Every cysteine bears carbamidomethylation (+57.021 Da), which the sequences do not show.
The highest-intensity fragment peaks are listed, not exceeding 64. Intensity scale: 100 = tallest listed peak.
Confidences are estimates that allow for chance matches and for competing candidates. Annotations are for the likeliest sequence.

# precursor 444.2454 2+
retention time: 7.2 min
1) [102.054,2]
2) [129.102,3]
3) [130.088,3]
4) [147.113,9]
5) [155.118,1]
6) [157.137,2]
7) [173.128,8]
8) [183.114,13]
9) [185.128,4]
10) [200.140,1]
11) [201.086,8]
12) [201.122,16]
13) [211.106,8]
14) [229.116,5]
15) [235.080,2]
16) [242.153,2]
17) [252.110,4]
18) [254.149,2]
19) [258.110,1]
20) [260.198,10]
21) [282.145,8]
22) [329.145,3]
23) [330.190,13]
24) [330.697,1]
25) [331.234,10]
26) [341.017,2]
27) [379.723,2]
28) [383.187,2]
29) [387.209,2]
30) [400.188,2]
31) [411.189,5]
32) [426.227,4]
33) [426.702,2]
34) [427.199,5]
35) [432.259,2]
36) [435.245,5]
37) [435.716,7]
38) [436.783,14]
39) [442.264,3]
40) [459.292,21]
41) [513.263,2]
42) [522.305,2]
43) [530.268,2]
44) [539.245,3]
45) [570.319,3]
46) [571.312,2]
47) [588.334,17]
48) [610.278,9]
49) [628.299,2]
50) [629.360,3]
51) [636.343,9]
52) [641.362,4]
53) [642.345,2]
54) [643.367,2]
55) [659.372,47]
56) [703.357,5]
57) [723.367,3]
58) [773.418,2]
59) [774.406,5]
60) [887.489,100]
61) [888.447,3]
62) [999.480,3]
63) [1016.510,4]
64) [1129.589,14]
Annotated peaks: y1 (147.113); y2 (260.198); y3 (331.234); y4 (459.292); y5 (588.334); y6 (659.372); y6^2+ (330.190); y7^2+ (379.723); b2 (229.116); b6 (628.299); y1-H2O (129.102); y1-NH3 (130.088); y4-NH3 (442.264); y5-H2O (570.319); y5-NH3 (571.312); y6-H2O (641.362); y6-NH3 (642.345); b2-H2O (211.106); b3-H2O (282.145); b4-H2O (411.189); b5-H2O (539.245); b6-H2O (610.278); b7-H2O (723.367); a1 (102.054); a2 (201.122); p-H2O^2+ (435.245); int AL (185.128); int AE (201.086); int EQ (258.110); int AEQ (329.145)
Leading candidate: EVAEQALK (prob. 99%)
PTMs: none
Chemical formula: C38H66N10O14
Precursor mass error: +0.3 ppm
Intensity explained: 49%
Backbone bonds with an ion: 7 of 7

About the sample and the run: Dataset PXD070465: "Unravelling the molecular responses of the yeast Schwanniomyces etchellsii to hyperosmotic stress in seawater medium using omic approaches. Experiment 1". Sample conditions: organism: Schwanniomyces etchellsii; strain: CECT 11406; material: yeast cells. Digestion protease: trypsin. Source instrument: TripleTOF 6600+.